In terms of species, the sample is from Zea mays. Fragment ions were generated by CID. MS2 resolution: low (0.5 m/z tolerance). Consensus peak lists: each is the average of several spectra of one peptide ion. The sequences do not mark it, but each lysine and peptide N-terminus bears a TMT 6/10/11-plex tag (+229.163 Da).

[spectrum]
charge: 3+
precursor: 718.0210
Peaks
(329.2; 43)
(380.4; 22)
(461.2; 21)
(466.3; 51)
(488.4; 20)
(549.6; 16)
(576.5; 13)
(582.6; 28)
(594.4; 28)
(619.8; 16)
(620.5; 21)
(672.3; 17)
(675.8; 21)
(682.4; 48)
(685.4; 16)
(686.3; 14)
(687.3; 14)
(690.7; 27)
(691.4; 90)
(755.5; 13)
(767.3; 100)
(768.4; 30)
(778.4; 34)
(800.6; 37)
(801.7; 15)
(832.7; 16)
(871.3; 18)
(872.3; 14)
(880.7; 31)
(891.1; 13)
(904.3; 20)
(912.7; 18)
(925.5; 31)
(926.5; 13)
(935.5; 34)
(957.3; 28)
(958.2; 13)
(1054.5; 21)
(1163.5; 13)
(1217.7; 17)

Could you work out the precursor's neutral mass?
Neutral mass = 3 × (m/z − 1.00728) = 2151.041 Da.

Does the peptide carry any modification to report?
Yes. To report: oxidation on M5.

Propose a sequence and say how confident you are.
DFGAM[Oxidation]PAYEFALQHPGR [0.99]

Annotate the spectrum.
329.2 y3, 466.3 y4, 594.4 y5, 778.4 y7, 925.5 y8, 1054.5 y9, 1217.7 y10, 620.5 b4, 935.5 b7, 912.7 b14^2, 767.3 b5 or y13^2, 926.5 y8 13C